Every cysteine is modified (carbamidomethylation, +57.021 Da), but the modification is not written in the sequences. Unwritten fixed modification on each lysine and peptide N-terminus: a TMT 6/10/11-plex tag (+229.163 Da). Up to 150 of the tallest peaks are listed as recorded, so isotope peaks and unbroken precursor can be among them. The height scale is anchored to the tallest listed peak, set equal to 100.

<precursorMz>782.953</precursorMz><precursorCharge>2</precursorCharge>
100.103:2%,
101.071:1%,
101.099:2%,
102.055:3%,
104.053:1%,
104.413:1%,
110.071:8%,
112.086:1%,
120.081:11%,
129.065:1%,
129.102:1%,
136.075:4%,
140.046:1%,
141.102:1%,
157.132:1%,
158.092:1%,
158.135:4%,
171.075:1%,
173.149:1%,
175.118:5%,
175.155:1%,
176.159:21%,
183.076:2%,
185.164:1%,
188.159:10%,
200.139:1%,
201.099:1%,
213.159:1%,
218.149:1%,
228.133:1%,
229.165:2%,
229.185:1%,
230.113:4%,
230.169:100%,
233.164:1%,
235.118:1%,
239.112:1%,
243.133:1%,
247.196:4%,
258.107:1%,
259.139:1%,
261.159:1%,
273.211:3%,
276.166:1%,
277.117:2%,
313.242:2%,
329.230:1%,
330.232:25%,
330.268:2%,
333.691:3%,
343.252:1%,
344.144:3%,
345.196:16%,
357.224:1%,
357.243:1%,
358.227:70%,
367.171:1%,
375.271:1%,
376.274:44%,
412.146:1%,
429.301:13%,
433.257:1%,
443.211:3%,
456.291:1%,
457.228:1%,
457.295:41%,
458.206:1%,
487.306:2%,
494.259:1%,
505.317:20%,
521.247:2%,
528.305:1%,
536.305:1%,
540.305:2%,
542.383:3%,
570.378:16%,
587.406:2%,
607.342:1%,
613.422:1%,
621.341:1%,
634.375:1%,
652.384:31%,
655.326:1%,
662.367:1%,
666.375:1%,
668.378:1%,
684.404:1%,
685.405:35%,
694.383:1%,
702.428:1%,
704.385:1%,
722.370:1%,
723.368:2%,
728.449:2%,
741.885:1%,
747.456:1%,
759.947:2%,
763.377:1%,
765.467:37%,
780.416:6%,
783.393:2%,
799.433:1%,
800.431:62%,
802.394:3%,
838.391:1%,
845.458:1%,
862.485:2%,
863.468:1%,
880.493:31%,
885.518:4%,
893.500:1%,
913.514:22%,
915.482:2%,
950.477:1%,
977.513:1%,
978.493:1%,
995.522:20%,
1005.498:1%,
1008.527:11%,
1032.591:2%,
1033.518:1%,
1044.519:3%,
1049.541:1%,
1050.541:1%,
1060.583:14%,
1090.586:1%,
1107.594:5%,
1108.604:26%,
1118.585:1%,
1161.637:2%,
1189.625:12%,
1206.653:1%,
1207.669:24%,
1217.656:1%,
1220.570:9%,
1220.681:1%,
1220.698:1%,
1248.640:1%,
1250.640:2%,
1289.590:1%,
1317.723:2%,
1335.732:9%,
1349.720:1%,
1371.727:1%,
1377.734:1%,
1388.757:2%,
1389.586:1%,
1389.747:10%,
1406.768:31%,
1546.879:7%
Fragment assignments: 376.274 (y1 +K) | 505.317 (y2 +E) | 652.384 (y3 +F) | 765.467 (y4 +I) | 880.493 (y5 +D) | 995.522 (y6 +D) | 1108.604 (y7 +L) | 1207.669 (y8 +V) | 358.227 (b1 +Q) | 457.295 (b2 +V) | 570.378 (b3 +L) | 685.405 (b4 +D) | 800.431 (b5 +D) | 913.514 (b6 +I) | 1060.583 (b7 +F) | 1189.625 (b8 +E) | 487.306 (y2-H2O) | 634.375 (y3-H2O) | 747.456 (y4-H2O) | 862.485 (y5-H2O) | 863.468 (y5-NH3) | 977.513 (y6-H2O) | 978.493 (y6-NH3) | 1090.586 (y7-H2O) | 668.378 (b4-NH3) | 330.232 (a1) | 429.301 (a2) | 542.383 (a3) | 885.518 (a6) | 1032.591 (a7) | 1161.637 (a8) | 185.164 (internal VL-CO) | 213.159 (internal VL) | 233.164 (internal IF-CO) | 261.159 (internal IF) | 277.117 (internal FE) | 344.144 (internal LDD) | 443.211 (internal VLDD) | 457.228 (internal LDDI) | 101.071 (Q immonium) | 102.055 (E immonium) | 120.081 (F immonium) | 230.169 (whole tag)
Possible identities:
1. QVLDDIFEK (0.99)
PTMs: only the fixed ones
Share of listed intensity explained: 71%
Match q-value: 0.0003
From protein: AAA+ ATPase domain-containing protein (NEMVEDRAFT_v1g159788, A7RKK0)
Protein positions: 4208-4216
Precursor neutral mass: 1563.891 Da
Residues whose order the peaks leave open: none

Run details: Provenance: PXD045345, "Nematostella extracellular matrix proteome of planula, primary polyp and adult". Origin (species): Nematostella vectensis. Conditions of this sample: material: decellularized mesoglea (extracellular matrix). The digest was prepared with trypsin. Measurements were performed with Q Exactive as the instrument.